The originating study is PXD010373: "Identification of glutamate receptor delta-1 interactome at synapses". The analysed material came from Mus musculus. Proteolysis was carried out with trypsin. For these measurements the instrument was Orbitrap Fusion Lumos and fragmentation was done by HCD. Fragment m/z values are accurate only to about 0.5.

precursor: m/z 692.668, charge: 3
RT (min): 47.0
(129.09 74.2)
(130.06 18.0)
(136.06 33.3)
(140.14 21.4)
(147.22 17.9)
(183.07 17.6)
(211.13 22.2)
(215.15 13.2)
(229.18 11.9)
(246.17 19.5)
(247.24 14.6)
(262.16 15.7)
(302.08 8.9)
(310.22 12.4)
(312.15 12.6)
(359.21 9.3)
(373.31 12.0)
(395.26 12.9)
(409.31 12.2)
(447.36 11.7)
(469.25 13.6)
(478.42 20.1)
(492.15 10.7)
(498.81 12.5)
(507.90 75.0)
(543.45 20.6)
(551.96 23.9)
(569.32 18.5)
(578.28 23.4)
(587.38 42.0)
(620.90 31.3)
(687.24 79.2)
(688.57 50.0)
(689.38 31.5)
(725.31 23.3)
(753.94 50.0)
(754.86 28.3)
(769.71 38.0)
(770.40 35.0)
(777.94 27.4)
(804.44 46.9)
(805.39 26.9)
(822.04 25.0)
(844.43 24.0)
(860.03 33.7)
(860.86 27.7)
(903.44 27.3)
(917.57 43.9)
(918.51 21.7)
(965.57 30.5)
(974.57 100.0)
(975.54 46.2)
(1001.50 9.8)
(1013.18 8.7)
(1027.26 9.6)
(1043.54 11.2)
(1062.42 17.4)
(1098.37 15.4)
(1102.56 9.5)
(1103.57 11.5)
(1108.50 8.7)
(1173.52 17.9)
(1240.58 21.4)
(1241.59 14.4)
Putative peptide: KNFMESVPEPRPSEWDK
Confidence: high, 90%
Share of listed intensity explained: 29% | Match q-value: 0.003 | Source protein: Protein 4.1 (Epb41, P48193) | Neutral mass: 2074.982 Da
Labelled peaks: 147.22 [y1 +K], 262.16 [y2 +D], 507.90 [y8^2+], 1240.58 [y10 +PE], 620.90 [y10^2+], 447.36 [y11^3+ +V], 974.57 [y16^2+], 1062.42 [b9], 965.57 [b16^2+], 129.09 [y1-H2O], 215.15 [a2], 917.57 [y7 or y15^2+], 1241.59 [y10 M+1]